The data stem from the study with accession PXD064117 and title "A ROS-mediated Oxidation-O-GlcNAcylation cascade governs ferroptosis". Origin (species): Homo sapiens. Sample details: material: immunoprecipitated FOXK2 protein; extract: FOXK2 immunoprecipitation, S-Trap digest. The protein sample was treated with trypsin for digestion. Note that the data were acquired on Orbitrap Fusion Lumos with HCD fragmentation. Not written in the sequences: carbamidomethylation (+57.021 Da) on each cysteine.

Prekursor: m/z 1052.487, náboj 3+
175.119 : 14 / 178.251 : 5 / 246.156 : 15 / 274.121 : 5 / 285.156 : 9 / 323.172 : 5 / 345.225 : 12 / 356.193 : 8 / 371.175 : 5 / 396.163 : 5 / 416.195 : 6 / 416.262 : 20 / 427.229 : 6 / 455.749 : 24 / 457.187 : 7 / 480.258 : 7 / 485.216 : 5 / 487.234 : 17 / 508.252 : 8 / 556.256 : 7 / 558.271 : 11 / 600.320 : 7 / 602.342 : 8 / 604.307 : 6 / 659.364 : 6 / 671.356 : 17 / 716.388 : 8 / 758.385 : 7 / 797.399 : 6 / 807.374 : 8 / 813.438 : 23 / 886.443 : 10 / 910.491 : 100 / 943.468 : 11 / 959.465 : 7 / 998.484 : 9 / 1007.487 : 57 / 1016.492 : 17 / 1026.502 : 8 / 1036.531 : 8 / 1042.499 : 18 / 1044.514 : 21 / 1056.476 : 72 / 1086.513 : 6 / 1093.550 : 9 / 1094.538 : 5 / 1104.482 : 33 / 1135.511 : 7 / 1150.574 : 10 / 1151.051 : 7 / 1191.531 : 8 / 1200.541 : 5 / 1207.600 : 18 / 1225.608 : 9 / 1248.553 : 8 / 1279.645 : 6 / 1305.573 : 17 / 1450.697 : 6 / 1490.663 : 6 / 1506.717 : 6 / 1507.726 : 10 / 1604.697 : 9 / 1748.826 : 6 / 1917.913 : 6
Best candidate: MAAAAAALSGAGTPPAGGGAGGGGAGGGGS[Phospho]PPGGWAVAR (confident, 98%)
PTMs: phosphorylation on S30 | Calculated mass: 3154.4404 Da | Source protein: Forkhead box protein K2 (FOXK2, Q01167) | Organism: Homo sapiens
Identified fragments:
ion	m/z
y9	910.49
y26++	1056.48
y26-H3PO4++	1007.49
y9++	455.75
y8	813.44
b13	1044.51
y4	416.26
y14-H3PO4	1207.60
b8	671.36
y14	1305.57
b6	487.23
y2	246.16
y1	175.12
y3	345.23
b7	558.27
b12	943.47
b11	886.44
y13-H3PO4	1150.57
y19-H3PO4 M+1	1507.73
y19	1604.70
int. AAAA	285.16
y12-H3PO4	1093.55
y11-H3PO4	1036.53
y7	716.39
b13-H2O	1026.50
y13	1248.55
y12	1191.53
y5	602.34
b9	758.39
y28++	1135.51
b5	416.20
y17	1490.66
y19-H3PO4	1506.72
y14-H3PO4++	604.31
y6	659.36
b10-H2O	797.40
y23-H3PO4	1748.83
y28-H3PO4++	1086.51
int. PPAG	323.17
b3	274.12